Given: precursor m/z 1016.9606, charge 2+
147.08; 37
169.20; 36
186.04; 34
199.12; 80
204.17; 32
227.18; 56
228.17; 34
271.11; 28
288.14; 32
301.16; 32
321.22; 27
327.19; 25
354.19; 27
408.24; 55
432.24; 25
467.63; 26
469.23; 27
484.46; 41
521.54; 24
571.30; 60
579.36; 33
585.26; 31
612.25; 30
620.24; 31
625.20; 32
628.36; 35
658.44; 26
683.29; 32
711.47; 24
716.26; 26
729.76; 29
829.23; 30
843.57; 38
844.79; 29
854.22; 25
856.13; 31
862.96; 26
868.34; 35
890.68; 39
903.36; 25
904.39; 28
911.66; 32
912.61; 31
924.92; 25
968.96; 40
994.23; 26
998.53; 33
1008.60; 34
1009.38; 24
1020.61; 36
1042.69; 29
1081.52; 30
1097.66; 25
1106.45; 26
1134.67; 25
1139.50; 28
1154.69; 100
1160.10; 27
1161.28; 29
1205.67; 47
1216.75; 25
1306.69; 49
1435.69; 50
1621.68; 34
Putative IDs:
  LIGQDAETWDEFGYSSSK [0.99]
Calculated monoisotopic mass: 2031.9062 Da; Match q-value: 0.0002; Organism: Toxoplasma gondii; Measured neutral mass: 2031.907 Da; Residues whose order the peaks leave open: G3-Q4, D5-A6, W9-D10, E11-F12
Fragment ions:
y1: 147.08
a2: 199.12
b2: 227.18
y3: 321.22
y4: 408.24
y5: 571.30
y6: 628.36
y8: 904.39
y10: 1205.67
y11: 1306.69
y12: 1435.69
y14: 1621.68

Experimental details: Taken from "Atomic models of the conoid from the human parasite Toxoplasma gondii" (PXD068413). The sample is from Toxoplasma gondii. Digestion protease: trypsin. For these measurements the instrument was Orbitrap Eclipse. Fragment tolerance: 0.5 m/z.